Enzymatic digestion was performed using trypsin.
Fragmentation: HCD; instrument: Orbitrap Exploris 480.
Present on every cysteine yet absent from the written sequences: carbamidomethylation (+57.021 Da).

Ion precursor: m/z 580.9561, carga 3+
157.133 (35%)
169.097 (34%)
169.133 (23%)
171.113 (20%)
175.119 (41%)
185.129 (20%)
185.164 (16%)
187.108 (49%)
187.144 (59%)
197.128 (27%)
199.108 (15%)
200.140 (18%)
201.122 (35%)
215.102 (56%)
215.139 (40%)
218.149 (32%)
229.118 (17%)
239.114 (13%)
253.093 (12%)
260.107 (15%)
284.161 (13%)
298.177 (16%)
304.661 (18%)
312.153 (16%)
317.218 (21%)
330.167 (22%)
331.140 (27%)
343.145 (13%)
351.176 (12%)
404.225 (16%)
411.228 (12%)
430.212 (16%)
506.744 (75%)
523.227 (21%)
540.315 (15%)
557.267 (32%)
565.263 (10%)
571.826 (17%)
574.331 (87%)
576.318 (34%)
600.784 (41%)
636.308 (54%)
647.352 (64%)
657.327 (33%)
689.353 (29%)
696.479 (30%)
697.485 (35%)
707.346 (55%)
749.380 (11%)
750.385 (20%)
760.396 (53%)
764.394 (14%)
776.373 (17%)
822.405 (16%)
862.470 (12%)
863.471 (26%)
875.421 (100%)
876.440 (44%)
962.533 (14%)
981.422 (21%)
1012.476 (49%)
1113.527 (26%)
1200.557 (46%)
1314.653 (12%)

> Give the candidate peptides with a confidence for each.
AAAHGDLACNIAMQVAK (0.99)

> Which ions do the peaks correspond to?
200.140	y2-H2O
201.122	y2-NH3
218.149	y2
317.218	y3
351.176	b4
523.227	b6
576.318	y5
636.308	b7
647.352	y6
707.346	b8
981.422	b10